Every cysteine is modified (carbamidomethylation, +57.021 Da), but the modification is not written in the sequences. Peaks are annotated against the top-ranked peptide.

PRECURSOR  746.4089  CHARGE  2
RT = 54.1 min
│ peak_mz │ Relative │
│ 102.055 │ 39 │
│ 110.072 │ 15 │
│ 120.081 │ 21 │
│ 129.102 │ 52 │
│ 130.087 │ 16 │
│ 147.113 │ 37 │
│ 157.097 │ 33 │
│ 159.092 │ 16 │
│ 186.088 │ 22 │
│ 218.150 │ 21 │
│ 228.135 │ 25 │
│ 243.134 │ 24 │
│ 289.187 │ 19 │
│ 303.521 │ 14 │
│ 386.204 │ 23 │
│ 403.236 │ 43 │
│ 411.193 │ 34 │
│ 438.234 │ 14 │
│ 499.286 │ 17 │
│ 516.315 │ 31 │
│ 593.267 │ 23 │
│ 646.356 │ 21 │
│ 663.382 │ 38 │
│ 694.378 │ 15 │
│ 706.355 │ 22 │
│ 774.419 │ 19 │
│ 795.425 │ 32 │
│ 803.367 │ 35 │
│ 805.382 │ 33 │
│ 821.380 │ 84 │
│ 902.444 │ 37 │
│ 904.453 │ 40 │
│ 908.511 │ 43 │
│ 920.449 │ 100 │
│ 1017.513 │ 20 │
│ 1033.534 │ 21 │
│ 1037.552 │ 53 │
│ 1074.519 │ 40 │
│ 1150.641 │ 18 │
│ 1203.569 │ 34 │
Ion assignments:
  102.055 immonium E
  129.102 a2
  130.087 y1-NH3
  147.113 y1
  157.097 b2
  228.135 b3
  438.234 b5-NH3
  694.378 y6
  795.425 y7
  908.511 y8
  1037.552 y9
  1150.641 y10
Possible sequences:
- GVANLELTAELAYK 99%
Modifications: none
Monoisotopic mass: 1490.7981 Da
Precursor mass error: +3.5 ppm
Explained intensity: 30%
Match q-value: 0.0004
Protein: Phosphoglucosamine mutase (glmM, A0ABT6T9H8)
Location: 12-25
Neutral mass: 1490.803 Da
Stretches of unproven order: G1-V2, A9-Y13

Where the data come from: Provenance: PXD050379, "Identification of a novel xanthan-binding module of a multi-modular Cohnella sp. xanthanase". In terms of species, the sample is from Cohnella sp. A xanthan-degrading Cohnella sp. isolate from spoiled food thickener was grown on LB, glucose mineral medium or xanthan mineral medium. Culture supernatant secretomes (three biological replicates per medium) were compared by label-free proteomics to find xanthan-induced enzymes, leading to the xanthanase CspXan9 and its novel CBM66 xanthan-binding module. Conditions of this sample: strain: 56 VKM B-36720; genome: JAZDQE000000000; material: culture supernatant (secretome); extract: in-gel tryptic digest. The sample was digested using trypsin. Fragment spectra were generated by HCD and measured on Q Exactive HF.